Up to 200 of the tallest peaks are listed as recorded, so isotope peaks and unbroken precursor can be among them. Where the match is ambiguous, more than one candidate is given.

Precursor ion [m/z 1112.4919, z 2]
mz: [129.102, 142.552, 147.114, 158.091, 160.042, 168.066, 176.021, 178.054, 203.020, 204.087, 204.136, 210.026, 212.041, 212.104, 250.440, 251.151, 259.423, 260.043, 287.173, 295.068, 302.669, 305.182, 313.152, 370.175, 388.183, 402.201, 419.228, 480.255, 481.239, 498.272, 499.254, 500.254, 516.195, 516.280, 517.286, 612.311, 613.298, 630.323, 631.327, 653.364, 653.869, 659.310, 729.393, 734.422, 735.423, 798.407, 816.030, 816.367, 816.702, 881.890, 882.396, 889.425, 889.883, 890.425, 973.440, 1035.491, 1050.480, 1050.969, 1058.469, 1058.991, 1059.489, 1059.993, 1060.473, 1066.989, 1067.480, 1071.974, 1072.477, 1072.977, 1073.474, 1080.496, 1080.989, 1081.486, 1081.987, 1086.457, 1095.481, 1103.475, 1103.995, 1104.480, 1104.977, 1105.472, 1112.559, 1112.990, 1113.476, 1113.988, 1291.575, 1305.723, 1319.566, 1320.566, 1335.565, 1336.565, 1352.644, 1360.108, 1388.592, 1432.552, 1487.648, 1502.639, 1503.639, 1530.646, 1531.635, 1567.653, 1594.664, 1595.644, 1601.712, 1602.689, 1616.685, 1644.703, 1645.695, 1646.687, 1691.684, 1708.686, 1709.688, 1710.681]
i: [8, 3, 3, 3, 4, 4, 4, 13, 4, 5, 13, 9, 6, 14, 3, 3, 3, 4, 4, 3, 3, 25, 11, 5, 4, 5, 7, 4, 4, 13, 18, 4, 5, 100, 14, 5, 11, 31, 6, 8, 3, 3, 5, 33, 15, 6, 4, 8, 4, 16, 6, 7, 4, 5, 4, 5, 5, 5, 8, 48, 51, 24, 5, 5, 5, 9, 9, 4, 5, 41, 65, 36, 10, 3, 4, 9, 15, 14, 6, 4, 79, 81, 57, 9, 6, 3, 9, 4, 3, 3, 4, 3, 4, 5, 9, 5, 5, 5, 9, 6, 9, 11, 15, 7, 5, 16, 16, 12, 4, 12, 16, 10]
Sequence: M[+15.9949]SLNGQRGEC[+57.0215]WC[+57.0215]VNPNTGK
Conf.: 90%
Alternatives: MSLNGQRGEC[+57.0215]W[+15.9949]C[+57.0215]VNPNTGK (prob. 5%)
Modifications: oxidation on M1, carbamidomethylation on C10 and carbamidomethylation on C12 | Chemical formula: C89H142N30O31S3 | Mass error: +3.3 ppm | Share of listed intensity explained: 40% | Cleavages seen: 9 of 18 | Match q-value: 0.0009 | Observed mass: 2222.969 Da | Order not fixed by the main ion series: M1-N4, G5-W11
Fragment annotation for the leading candidate: 147.114 -> y1, 204.136 -> y2, 305.182 -> y3, 419.228 -> y4, 516.280 -> y5, 630.323 -> y6, 729.393 -> y7, 889.425 -> y8, 881.890 -> y15++, 1335.565 -> b11, 1594.664 -> b13, 129.102 -> y1-H2O, 287.173 -> y3-H2O, 402.201 -> y4-NH3, 498.272 -> y5-H2O, 499.254 -> y5-NH3, 612.311 -> y6-H2O, 613.298 -> y6-NH3, 1058.469 -> y9-NH3, 1644.703 -> b14-CH4SO, 1691.684 -> b14-NH3, 1080.496 -> prec-CH4SO++, 313.152 -> internal PNT, 370.175 -> internal PNTG, 500.254 -> y5-NH3 13C, 517.286 -> y5 13C, 631.327 -> y6 13C, 882.396 -> y15++ 13C, 890.425 -> y8 13C, 1080.989 -> prec-CH4SO++ 13C, 1081.486 -> prec-CH4SO++ 13C2, 1081.987 -> prec-CH4SO++ 13C3, 1336.565 -> b11 13C, 1645.695 -> b14-CH4SO 13C, 1646.687 -> b14-CH4SO 13C2

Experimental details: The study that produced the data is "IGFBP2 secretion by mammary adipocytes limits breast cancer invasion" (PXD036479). The biological material was derived from Homo sapiens. Experimental condition: material: conditioned medium; extract: GFP-trap immunoprecipitation after DTBP cross-linking. Digestion: trypsin. Instrument used: Q Exactive HF. Fragmentation used: HCD.